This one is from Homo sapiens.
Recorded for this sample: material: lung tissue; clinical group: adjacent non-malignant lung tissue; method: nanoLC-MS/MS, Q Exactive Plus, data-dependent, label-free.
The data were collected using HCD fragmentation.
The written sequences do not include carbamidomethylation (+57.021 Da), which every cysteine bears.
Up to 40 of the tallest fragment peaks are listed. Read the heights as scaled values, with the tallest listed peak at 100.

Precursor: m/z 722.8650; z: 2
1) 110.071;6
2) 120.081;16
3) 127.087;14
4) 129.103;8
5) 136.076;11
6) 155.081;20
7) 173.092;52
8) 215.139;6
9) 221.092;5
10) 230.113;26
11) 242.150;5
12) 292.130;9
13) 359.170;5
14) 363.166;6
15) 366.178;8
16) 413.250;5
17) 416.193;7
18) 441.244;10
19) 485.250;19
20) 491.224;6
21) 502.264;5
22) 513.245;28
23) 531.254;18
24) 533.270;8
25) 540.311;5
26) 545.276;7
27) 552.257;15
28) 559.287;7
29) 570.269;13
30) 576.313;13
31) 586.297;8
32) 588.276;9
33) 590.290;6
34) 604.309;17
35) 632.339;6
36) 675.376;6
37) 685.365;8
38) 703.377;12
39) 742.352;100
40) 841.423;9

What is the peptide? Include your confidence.
YGAAAGLVPGGPGFGPG (confidence 0.99)

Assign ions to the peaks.
y2 +PG (173.09), y3 +G (230.11), y6 +PGF (531.25), y7 +G (588.28), y9 +PG (742.35), y10 +V (841.42), b2 +YG (221.09), b3 +A (292.13), b4 +A (363.17), b6 +AG (491.22), b7 +L (604.31), b8 +V (703.38), y2-H2O (155.08), y4-H2O (359.17), b5-H2O (416.19), b7-H2O (586.30), b8-H2O (685.37), a7 (576.31), internal AGL (242.15), internal PGGPG (366.18), internal PGGPGF (513.25), F immonium (120.08), Y immonium (136.08)

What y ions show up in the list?
y2, y3, y6, y7, y9 and y10.

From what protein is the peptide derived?
Elastin (ELN, P15502), residues 316 to 332.

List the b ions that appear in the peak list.
b2, b3, b4, b6, b7 and b8.

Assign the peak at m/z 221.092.
m/z 221.092 is assigned as b2, that is, the first 2 residues (YG), charge 1+.